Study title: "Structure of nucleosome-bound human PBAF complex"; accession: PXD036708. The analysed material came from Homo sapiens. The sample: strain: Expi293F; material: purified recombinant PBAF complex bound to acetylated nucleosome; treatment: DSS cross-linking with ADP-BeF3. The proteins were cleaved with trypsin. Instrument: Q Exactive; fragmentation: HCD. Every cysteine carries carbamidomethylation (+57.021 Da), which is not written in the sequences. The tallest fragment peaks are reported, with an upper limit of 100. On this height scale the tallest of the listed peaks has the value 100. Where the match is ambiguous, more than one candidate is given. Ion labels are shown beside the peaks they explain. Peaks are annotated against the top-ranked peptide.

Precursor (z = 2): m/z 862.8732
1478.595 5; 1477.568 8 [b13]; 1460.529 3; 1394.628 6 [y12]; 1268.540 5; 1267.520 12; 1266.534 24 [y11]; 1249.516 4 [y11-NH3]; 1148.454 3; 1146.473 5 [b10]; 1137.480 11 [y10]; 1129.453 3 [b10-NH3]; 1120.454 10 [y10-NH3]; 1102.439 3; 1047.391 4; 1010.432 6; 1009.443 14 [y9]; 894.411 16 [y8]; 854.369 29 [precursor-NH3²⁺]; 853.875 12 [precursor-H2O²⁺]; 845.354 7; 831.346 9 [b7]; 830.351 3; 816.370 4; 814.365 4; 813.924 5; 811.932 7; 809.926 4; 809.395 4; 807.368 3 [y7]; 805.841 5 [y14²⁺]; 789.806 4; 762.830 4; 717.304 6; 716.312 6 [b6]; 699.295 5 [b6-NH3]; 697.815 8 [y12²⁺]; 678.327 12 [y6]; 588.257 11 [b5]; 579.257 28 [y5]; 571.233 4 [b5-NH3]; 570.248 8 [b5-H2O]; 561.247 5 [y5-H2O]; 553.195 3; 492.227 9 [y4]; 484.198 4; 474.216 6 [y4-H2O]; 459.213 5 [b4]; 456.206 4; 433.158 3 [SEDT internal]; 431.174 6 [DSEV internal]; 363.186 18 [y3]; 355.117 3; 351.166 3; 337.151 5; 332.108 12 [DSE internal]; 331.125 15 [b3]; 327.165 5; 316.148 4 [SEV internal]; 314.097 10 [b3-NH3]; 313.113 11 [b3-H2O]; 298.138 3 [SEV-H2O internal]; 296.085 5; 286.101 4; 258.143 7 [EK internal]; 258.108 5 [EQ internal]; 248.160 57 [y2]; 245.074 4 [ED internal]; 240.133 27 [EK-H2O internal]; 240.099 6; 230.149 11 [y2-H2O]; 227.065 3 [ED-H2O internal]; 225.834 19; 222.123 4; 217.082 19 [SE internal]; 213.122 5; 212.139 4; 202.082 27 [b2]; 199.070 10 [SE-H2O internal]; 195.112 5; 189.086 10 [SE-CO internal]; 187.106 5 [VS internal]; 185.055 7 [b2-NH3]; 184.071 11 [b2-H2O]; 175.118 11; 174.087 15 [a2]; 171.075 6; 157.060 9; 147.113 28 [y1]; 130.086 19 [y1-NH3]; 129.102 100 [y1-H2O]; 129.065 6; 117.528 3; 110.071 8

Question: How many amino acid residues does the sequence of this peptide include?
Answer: Residue count: 15.

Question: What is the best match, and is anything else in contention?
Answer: NSEKEQDSEVSEDTK
Assignment confidence: confident, 99%

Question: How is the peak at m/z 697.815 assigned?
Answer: That peak, m/z 697.815, is y12²⁺: the last 12 residues (KEQDSEVSEDTK), charge 2+.